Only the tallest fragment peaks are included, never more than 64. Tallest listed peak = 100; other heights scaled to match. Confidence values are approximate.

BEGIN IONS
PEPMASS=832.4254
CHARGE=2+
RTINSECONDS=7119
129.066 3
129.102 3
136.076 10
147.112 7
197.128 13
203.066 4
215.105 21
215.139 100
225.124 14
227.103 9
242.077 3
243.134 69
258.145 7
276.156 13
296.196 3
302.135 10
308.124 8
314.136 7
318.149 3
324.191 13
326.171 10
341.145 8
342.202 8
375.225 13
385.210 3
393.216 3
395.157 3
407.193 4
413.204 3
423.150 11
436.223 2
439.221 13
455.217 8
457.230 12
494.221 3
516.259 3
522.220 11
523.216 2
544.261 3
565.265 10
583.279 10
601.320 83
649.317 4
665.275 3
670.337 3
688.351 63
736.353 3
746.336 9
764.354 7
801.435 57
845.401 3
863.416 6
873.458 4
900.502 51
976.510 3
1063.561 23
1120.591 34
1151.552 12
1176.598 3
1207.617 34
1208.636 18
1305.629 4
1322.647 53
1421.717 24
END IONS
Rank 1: EIVDSGYVLSPEVEK
Confidence: 99%
Formula: C74H118N16O27
Calculated monoisotopic mass: 1662.8352 Da
Error: +0.6 ppm
Cleavages seen: 12 of 14
From protein: ATP synthase subunit alpha (atpA, B8C6C6)
Neutral mass: 1662.836 Da
Residues whose order the peaks leave open: E1-I2, P11-E12
Fragment ions:
147.112: y1
276.156: y2
375.225: y3
601.320: y5
688.351: y6
801.435: y7
900.502: y8
1063.561: y9
1120.591: y10
1207.617: y11
1322.647: y12
1421.717: y13
243.134: b2
342.202: b3
457.230: b4
544.261: b5
764.354: b7
863.416: b8
129.102: y1-H2O
258.145: y2-H2O
670.337: y6-H2O
1305.629: y12-NH3
225.124: b2-H2O
324.191: b3-H2O
439.221: b4-H2O
583.279: b6-H2O
746.336: b7-H2O
845.401: b8-H2O
215.139: a2
736.353: a7
203.066: DS internal
227.103: PE internal
302.135: VDS internal
308.124: SGY internal
314.136: SPE internal
326.171: PEV internal
407.193: SGYV internal
413.204: SPEV internal
423.150: DSGY internal
455.217: PEVE internal
136.076: imm. Y

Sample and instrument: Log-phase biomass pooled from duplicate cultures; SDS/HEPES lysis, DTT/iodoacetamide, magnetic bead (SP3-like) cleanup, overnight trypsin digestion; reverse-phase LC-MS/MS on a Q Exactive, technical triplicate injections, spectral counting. Recorded for this sample: organism: Thalassiosira pseudonana; strain: CCMP1335; material: whole cells; treatment: zinc added (no cobalt); time: log phase; medium: EDTA-buffered trace metal seawater medium. Cleaved with trypsin. Spectra were acquired on Q Exactive.